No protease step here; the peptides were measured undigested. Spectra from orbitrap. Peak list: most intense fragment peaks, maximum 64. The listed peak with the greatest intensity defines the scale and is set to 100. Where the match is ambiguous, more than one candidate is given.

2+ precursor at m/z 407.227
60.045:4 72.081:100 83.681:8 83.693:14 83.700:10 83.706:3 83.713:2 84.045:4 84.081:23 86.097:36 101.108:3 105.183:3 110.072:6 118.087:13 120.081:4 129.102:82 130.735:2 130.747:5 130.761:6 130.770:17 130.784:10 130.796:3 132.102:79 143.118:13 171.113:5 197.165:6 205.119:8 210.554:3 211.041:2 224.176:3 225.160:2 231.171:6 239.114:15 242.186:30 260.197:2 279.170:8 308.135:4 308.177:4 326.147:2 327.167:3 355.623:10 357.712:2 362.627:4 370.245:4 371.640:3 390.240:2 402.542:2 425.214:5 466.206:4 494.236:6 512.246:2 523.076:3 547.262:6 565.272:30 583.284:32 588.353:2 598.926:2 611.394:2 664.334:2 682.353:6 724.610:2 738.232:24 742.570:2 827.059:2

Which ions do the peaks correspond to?
60.045 (Imm-S); 72.081 (Imm-V); 86.097 (Imm-L/I); 110.072 (Imm-H); 132.102 (y1); 143.118 (internal-AV-CO); 171.113 (internal-AV); 231.171 (y2); 239.114 (b2); 308.135 (b3-H2O); 326.147 (b3); 425.214 (b4); 494.236 (b5-H2O); 512.246 (b5); 565.272 (b6-H2O); 583.284 (b6); 682.353 (b7)

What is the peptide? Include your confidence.
#1 THSVSAVL (firm)

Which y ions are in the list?
y1 and y2.